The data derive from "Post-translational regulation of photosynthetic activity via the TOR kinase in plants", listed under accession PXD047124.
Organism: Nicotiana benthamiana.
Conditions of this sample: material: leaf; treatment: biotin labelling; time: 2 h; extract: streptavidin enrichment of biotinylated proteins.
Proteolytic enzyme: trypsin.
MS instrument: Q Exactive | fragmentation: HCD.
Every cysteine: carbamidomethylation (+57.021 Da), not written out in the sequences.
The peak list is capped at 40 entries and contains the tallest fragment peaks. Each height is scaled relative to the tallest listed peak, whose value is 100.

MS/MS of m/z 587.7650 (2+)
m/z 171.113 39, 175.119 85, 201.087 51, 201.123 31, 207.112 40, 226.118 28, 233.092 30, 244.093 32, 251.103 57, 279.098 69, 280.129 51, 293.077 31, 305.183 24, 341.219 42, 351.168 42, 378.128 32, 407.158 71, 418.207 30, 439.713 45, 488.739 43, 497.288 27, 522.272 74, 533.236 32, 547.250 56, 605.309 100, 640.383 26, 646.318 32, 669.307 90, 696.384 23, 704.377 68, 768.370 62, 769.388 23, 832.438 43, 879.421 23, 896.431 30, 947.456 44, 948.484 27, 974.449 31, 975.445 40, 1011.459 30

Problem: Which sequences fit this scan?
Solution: {"YDQVM(ox)SM(ox)IR": 0.99}

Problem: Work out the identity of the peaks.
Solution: 175.119 is y1 | 522.272 is y4 | 669.307 is y5 | 768.370 is y6 | 896.431 is y7 | 1011.459 is y8 | 279.098 is b2 | 407.158 is b3 | 418.207 is y3-NH3 | 605.309 is y5-CH4SO | 704.377 is y6-CH4SO | 832.438 is y7-CH4SO | 439.713 is y7-H2O²⁺ | 947.456 is y8-CH4SO | 251.103 is a2

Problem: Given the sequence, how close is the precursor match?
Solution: Calc. m/z 587.7652, error -0.3 ppm.